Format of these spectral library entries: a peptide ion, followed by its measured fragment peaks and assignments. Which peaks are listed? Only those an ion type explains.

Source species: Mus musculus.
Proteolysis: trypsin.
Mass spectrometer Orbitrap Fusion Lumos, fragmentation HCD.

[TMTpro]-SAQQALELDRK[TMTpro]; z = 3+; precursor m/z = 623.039
304.214 (43) (y2²⁺)
305.215 (44) (whole tag)
392.248 (16) (b1)
418.270 (15) (y4²⁺)
451.321 (100) (y1)
463.284 (19) (b2)
591.343 (15) (b3)
607.422 (21) (y2)
705.420 (11) (y3-NH3)
790.440 (21) (b5)
818.511 (21) (y4-NH3)
1032.564 (11) (b7)
1033.569 (13) (b7+i)
1148.697 (10) (y7)
1260.670 (20) (b9)
Confidence: 90%

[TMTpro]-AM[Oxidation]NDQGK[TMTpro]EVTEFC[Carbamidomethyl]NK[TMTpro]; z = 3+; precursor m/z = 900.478
305.215 (60) (whole tag)
348.257 (37) (a1)
376.252 (62) (b1)
451.322 (53) (y1)
565.363 (21) (y2)
688.356 (49) (b4-CH4SO)
725.396 (51) (y3)
752.356 (21) (b4)
816.420 (15) (b5-CH4SO)
872.462 (50) (y4)
879.139 (100) (prec-CH4SO³⁺)
974.526 (18) (y11²⁺)
1001.508 (25) (y5)
1102.550 (49) (y6)
1201.618 (17) (y7)
1330.665 (26) (y8)
Confidence: 90%

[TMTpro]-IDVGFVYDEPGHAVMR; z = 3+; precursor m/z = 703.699
102.055 (8) (immonium E)
110.071 (13) (immonium H)
120.081 (65) (immonium F)
136.076 (43) (immonium Y)
175.119 (19) (y1)
245.077 (8) (int DE)
279.098 (13) (int YD)
305.215 (12) (whole tag)
307.166 (19) (y5²⁺)
363.177 (6) (int PGHA)
384.203 (17) (y7²⁺)
405.229 (8) (y3)
418.299 (23) (b1)
439.719 (15) (y8-H2O²⁺)
476.265 (18) (y4)
533.326 (46) (b2)
613.323 (7) (y5)
632.395 (17) (b3)
670.345 (12) (y6)
689.416 (100) (b4)
767.399 (87) (y7)
808.490 (29) (a5)
836.484 (84) (b5)
878.430 (9) (y8-H2O)
896.441 (25) (y8)
935.553 (31) (b6)
1011.468 (26) (y9)
1174.532 (31) (y10)
1273.600 (6) (y11)
Confidence: 99%

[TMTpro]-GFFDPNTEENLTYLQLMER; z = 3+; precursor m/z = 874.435
102.055 (3) (immonium E)
120.081 (4) (immonium F)
136.076 (4) (immonium Y)
175.119 (15) (y1)
212.103 (13) (int PN)
213.087 (4) (int DP)
231.098 (4) (int TE)
237.124 (3) (int TY-CO)
242.150 (4) (int LQ)
265.118 (3) (int TY)
295.141 (10) (int PNT-H2O)
304.162 (5) (y2)
305.215 (3) (whole tag)
313.151 (4) (int PNT)
362.237 (6) (b1)
435.202 (7) (y3)
481.310 (3) (a2)
509.305 (16) (b2)
548.288 (8) (y4)
628.377 (3) (a3)
656.374 (15) (b3)
659.322 (3) (y5-NH3)
676.345 (13) (y5)
771.400 (100) (b4)
789.429 (18) (y6)
952.493 (23) (y7)
982.497 (10) (b6)
1053.541 (33) (y8)
1083.546 (3) (b7)
1166.624 (9) (y9)
1212.589 (3) (b8)
1263.647 (3) (y10-NH3)
1280.668 (11) (y10)
1409.703 (5) (y11)
Confidence: 99%

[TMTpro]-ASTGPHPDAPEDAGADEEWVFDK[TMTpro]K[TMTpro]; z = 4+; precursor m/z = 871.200
110.071 (13) (immonium H)
159.092 (17) (immonium W)
213.087 (20) (int PD)
284.124 (16) (int PDA)
305.214 (11) (whole tag)
342.129 (16) (int PED)
376.252 (21) (b1)
413.167 (8) (int DAPE)
428.236 (50) (b6²⁺)
442.314 (29) (y2²⁺)
451.320 (27) (y1)
463.285 (12) (b2)
499.831 (9) (y3²⁺)
534.276 (100) (b8²⁺)
564.332 (14) (b3)
569.794 (35) (b9²⁺)
573.362 (19) (y4²⁺)
603.343 (9) (b4-H2O)
621.353 (95) (b4)
622.898 (8) (y5²⁺)
682.844 (9) (b11²⁺)
715.937 (11) (y6²⁺)
718.405 (8) (b5)
740.357 (20) (b12²⁺)
775.875 (9) (b13²⁺)
804.385 (8) (b14²⁺)
827.470 (37) (a6)
844.978 (15) (y8²⁺)
855.466 (67) (b6)
883.623 (24) (y2)
897.418 (19) (b16²⁺)
902.495 (8) (y9²⁺)
961.940 (9) (b17²⁺)
966.526 (13) (y11²⁺)
998.653 (14) (y3)
1002.039 (12) (y12²⁺)
1026.460 (22) (b18²⁺)
1067.544 (16) (b8)
1138.580 (8) (b9)
1145.716 (26) (y4)
1172.604 (15) (y15²⁺)
1208.121 (9) (y16²⁺)
1244.782 (13) (y5)
1314.162 (7) (y18²⁺)
Confidence: 99%